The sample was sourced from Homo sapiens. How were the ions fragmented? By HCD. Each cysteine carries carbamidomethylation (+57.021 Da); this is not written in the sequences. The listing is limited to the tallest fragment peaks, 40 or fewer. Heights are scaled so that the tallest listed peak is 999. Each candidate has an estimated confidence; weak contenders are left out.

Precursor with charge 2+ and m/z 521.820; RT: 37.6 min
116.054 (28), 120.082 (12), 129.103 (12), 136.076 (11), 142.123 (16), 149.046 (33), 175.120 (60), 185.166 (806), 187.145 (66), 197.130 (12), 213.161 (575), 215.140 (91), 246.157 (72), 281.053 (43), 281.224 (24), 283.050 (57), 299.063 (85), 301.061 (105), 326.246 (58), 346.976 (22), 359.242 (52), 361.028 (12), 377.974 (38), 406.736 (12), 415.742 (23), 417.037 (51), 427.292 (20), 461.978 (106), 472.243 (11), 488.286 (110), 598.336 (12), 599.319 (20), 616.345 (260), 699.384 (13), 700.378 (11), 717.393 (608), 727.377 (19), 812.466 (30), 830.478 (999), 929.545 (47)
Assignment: LVITQELAR
Confidence: 99%
Matched intensity: 85%
Precursor neutral mass: 1041.625 Da
Order not fixed by the main ion series: none
Annotation: 175.12 [y1], 185.17 [a2], 187.15 [int IT-CO], 197.13 [int IT-H2O], 213.16 [b2], 215.14 [int IT], 246.16 [y2], 326.25 [b3], 359.24 [y3], 406.74 [y7-H2O^2], 415.74 [y7^2], 427.29 [b4], 472.24 [int ITQE], 488.29 [y4], 598.34 [y5-H2O], 599.32 [y5-NH3], 616.35 [y5], 699.38 [y6-H2O], 717.39 [y6], 812.47 [y7-H2O], 830.48 [y7], 929.55 [y8]